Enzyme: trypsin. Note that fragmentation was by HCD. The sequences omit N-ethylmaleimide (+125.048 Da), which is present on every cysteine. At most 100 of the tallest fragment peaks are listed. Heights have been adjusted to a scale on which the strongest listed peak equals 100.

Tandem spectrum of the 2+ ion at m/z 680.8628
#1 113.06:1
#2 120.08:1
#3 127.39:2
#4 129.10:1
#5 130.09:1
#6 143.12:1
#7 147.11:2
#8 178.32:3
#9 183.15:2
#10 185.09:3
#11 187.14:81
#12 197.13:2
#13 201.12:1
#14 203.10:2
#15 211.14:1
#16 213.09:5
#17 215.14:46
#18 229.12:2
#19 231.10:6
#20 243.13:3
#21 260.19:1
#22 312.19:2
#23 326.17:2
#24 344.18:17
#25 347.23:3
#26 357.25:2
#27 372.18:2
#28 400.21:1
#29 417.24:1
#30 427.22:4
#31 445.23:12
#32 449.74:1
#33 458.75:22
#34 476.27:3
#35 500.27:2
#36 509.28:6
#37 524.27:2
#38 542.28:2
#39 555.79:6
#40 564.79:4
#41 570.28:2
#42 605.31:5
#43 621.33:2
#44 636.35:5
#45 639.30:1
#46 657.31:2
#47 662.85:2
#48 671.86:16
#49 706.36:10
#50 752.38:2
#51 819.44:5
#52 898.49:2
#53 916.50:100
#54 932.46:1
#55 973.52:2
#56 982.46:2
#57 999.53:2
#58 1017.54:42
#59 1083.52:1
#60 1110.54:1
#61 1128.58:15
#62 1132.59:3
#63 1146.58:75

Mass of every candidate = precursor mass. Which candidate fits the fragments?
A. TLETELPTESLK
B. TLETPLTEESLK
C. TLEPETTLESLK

Candidate B, TLETPLTEESLK. Counting the matched b and y ions gives 12 for A, 16 for B and 10 for C.

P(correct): 0.99
Peak annotations:
ion	m/z
y1-H2O	129.10
y1-NH3	130.09
y1	147.11
int. PL-CO	183.15
a2	187.14
b2-H2O	197.13
int. SL	201.12
int. ET-CO	203.10
int. PL	211.14
int. ET-H2O	213.09
b2	215.14
int. ET	231.10
int. LE	243.13
y2	260.19
int. TPL	312.19
b3-H2O	326.17
b3	344.18
y3	347.23
a4	417.24
b4-H2O	427.22
b4	445.23
y8-H2O 2+	449.74
y8 2+	458.75
y4	476.27
y9-H2O 2+	500.27
y9 2+	509.28
b5-H2O	524.27
b5	542.28
y10-H2O 2+	564.79
int. PLTEE	570.28
y5	605.31
y11-H2O 2+	621.33
int. PLTEES	657.31
precursor-H2O 2+	671.86
y6	706.36
y7	819.44
y8-H2O	898.49
y8	916.50
y9-H2O	999.53
y9	1017.54
b10-H2O	1083.52
y10-H2O	1128.58
y10	1146.58